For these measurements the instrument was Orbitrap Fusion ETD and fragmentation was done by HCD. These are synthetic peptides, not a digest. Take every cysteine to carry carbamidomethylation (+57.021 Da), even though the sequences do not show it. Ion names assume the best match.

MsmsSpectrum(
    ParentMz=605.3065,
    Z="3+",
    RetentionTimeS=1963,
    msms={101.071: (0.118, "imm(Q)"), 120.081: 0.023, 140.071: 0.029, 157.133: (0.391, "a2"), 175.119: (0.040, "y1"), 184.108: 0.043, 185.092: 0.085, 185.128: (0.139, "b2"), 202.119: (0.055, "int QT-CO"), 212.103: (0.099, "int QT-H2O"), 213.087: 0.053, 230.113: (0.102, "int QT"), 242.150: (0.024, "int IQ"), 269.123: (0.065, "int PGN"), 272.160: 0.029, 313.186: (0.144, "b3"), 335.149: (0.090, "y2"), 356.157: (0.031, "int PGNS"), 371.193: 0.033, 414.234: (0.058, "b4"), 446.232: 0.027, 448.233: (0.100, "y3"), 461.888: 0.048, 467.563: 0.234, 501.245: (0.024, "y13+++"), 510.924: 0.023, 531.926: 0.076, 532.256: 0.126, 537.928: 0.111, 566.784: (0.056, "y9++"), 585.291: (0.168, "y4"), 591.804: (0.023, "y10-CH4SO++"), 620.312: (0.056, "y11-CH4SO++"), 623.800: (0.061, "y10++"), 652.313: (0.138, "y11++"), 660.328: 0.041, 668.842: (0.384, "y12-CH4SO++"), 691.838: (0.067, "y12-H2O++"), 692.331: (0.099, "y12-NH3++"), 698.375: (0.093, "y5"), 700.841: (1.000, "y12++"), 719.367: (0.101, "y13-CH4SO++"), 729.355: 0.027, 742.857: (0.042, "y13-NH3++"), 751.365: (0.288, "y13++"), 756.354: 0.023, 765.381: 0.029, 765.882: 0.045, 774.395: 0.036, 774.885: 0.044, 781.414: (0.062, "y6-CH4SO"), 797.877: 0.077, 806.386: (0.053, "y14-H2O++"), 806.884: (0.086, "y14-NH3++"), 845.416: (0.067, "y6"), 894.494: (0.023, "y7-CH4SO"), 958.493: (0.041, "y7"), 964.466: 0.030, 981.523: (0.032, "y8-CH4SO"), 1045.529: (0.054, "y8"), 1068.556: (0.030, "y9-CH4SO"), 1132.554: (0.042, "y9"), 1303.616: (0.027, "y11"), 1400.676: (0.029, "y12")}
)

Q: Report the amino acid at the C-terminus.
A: R (arginine).

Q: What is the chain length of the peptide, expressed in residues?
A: A total of 16 residues.

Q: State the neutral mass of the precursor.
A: In daltons, 1812.898, from (m/z − 1.00728) × 3.

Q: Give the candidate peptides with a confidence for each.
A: AIQTPGNSSLM(+15.99)LHLCR, probability 99%